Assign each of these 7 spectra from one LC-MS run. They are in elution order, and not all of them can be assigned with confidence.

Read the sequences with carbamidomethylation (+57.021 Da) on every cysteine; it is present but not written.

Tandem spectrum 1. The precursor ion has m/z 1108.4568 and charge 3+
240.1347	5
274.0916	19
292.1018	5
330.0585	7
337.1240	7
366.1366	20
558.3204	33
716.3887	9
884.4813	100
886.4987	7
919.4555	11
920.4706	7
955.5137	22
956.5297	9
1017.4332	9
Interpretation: not identified

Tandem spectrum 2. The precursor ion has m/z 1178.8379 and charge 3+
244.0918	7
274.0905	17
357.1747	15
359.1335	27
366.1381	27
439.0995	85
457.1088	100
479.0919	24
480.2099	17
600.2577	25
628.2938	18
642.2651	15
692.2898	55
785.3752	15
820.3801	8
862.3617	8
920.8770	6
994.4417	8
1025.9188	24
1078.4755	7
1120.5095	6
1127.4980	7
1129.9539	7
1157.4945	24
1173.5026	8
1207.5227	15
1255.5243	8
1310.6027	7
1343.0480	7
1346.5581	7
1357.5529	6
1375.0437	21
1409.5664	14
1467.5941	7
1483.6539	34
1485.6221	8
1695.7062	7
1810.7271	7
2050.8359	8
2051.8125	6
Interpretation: NLENEGKPEDEVEPDDEGKSDEEEKPDM[Oxidation]EGK isolated at M+1
Conf.: good, 90%
Monoisotopic mass: 3532.4795 Da | Backbone bonds with an ion: 13 of 30
Peak annotations:
int(EN) 244.0918
b(3) 357.1747
y(4) 480.2099
b(5) 600.2577
y(6)-CH4SO 628.2938
int(PDDEGK) 642.2651
y(6) 692.2898
b(7) 785.3752
y(7) 820.3801
y(15)++ 862.3617
b(9)-NH3 994.4417
y(18)++ 1025.9188
y(9) 1078.4755
y(10) 1207.5227
b(11) 1255.5243
y(24)-CH4SO++ 1343.0480
b(24)++ 1357.5529
y(24)++ 1375.0437
y(12) 1409.5664
y(26)++ 1467.5941
b(13) 1483.6539
b(15) 1695.7062
b(16) 1810.7271
y(18) 2050.8359

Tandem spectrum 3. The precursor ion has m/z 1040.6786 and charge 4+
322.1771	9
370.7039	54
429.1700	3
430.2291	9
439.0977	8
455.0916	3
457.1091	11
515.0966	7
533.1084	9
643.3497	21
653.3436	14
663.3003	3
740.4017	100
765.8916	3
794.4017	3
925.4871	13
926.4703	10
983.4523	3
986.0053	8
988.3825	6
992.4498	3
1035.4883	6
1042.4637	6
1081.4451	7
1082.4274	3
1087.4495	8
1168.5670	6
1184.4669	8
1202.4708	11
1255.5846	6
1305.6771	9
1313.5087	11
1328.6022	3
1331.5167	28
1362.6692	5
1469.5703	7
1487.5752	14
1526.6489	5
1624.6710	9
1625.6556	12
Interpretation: EEVDEDRDVDESS[Phospho]PQDS[Phospho]PPSRVS[Phospho]PVQDGQPPQTAAR
Conf.: tentative, 45%
Could also be: EEVDEDRDVDESS[Phospho]PQDSPPS[Phospho]RVS[Phospho]PVQDGQPPQTAAR (speculative, 10%); EEVDEDRDVDESS[Phospho]PQDS[Phospho]PPS[Phospho]RVSPVQDGQPPQTAAR (speculative, 10%); EEVDEDRDVDES[Phospho]SPQDS[Phospho]PPSRVS[Phospho]PVQDGQPPQTAAR (speculative, 5%)
The doubt is over which residue is modified.
Peak annotations (first sequence):
y(6)++ 322.1771
y(7)++ 370.7039
int(QDGQ) 429.1700
y(6) 643.3497
y(7) 740.4017
y(9) 925.4871
b(8) 988.3825
b(9) 1087.4495
y(11) 1168.5670
b(10)-H2O 1184.4669
b(10) 1202.4708
b(11)-H2O 1313.5087
b(11) 1331.5167
b(13)-H3PO4 1487.5752

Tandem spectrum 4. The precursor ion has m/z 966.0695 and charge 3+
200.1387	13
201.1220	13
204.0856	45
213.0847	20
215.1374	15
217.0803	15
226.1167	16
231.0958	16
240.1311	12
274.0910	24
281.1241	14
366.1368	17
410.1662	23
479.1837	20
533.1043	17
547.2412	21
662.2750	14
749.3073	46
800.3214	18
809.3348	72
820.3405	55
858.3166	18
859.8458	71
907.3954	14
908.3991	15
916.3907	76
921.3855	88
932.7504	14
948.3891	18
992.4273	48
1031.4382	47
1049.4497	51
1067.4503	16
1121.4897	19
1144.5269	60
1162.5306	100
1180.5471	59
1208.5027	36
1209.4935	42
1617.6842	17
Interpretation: EPASSIHDETLPGGS[Phospho]ESEATASDEENR isolated at M+1
Conf.: good, 85%
Monoisotopic mass: 2894.1727 Da | Backbone bonds with an ion: 9 of 26
Peak annotations:
int(SI) 201.1220
int(ET-H2O) 213.0847
int(TL) 215.1374
int(ES) 217.0803
int(ET) 231.0958
y(4) 547.2412
y(5) 662.2750
y(6) 749.3073
y(16)-H3PO4++ 809.3348
y(7) 820.3405
y(16)++ 858.3166
y(18)-H3PO4++ 916.3907
y(8) 921.3855
y(9) 992.4273
b(10)-H2O 1049.4497
b(10) 1067.4503
b(11)-H2O 1162.5306
b(11) 1180.5471
y(11) 1208.5027
y(16)-H3PO4 1617.6842

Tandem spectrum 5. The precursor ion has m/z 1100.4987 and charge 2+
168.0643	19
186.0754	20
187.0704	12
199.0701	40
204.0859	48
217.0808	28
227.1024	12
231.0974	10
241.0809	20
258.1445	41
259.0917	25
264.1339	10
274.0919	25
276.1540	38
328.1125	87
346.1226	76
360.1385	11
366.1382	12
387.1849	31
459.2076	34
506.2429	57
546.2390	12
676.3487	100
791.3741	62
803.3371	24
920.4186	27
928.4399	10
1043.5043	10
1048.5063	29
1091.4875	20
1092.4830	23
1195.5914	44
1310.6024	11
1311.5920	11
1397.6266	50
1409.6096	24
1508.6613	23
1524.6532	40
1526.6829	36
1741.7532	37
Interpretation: DTELSQESDFKEN[Deamidated]GITEEK
Conf.: firm, 99%
Monoisotopic mass: 2198.9703 Da | Backbone bonds with an ion: 14 of 18
Peak annotations:
b(2)-H2O 199.0701
b(2) 217.0808
int(TE) 231.0974
int(EE-H2O) 241.0809
y(2)-H2O 258.1445
int(EE) 259.0917
y(2) 276.1540
b(3)-H2O 328.1125
b(3) 346.1226
int(TEE) 360.1385
y(3)-H2O 387.1849
b(4) 459.2076
y(4) 506.2429
b(5) 546.2390
y(6) 676.3487
y(7) 791.3741
b(7) 803.3371
y(8) 920.4186
y(9) 1048.5063
precursor-H2O++ 1091.4875
y(10) 1195.5914
y(11) 1310.6024
y(12) 1397.6266
b(12) 1409.6096
y(13)-H2O 1508.6613
y(13) 1526.6829
y(15) 1741.7532

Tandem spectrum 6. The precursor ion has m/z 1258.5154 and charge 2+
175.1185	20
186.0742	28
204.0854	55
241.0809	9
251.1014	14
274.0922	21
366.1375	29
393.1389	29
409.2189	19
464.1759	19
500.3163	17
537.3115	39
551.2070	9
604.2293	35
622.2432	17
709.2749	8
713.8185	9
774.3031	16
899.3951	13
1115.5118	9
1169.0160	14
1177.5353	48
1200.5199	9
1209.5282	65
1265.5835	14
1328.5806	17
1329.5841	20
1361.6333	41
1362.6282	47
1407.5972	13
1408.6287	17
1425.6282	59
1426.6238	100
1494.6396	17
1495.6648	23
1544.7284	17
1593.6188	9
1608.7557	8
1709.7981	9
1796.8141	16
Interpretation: DYNASASTIS[Phospho]PPSSM[Oxidation]EEDKFSR isolated at M+1
Conf.: good, 95%
Monoisotopic mass: 2514.0258 Da | Backbone bonds with an ion: 10 of 21
Peak annotations:
y(1) 175.1185
a(2) 251.1014
b(3) 393.1389
y(3) 409.2189
b(4) 464.1759
y(4) 537.3115
b(5) 551.2070
b(6)-H2O 604.2293
b(6) 622.2432
b(7) 709.2749
y(11) 1328.5806
y(11) isotope 1329.5841
y(12)-CH4SO 1361.6333
y(12)-CH4SO isotope 1362.6282
y(12) 1425.6282
y(12) isotope 1426.6238
y(13)-H3PO4 1494.6396

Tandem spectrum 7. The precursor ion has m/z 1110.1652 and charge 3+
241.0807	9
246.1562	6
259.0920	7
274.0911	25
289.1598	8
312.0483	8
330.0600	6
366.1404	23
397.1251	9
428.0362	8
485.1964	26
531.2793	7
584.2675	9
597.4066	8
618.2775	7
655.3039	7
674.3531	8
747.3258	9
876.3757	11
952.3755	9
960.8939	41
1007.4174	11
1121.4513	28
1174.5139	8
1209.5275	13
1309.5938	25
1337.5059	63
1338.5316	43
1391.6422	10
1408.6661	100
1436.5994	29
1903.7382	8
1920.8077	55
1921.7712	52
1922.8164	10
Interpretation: AKPEPEVNGGSGDAVPSGNEVSENMEEEAENR
Conf.: good, 90%
Monoisotopic mass: 3327.4433 Da | Backbone bonds with an ion: 10 of 31
Peak annotations:
int(EE-H2O) 241.0807
int(EE) 259.0920
y(2) 289.1598
int(PSGNE) 485.1964
int(PSGNEV) 584.2675
y(5) 618.2775
b(14)++ 655.3039
y(6) 747.3258
y(7) 876.3757
y(17)-NH3++ 952.3755
y(17)++ 960.8939
y(8) 1007.4174
y(9) 1121.4513
b(14) 1309.5938
y(11) 1337.5059
b(15)-NH3 1391.6422
b(15) 1408.6661
y(12) 1436.5994
y(17)-NH3 1903.7382
y(17) 1920.8077

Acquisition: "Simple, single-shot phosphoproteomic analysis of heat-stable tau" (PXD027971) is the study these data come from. Organisms in this study: Macaca mulatta and Rattus norvegicus. Experimental condition: material: dorsolateral prefrontal cortex; time: 19.5 years of age; age group: aged, low tau phosphorylation; extract: heat-stable fraction, TiO2 phosphopeptide enrichment. The sample was digested using trypsin. Run on Q Exactive.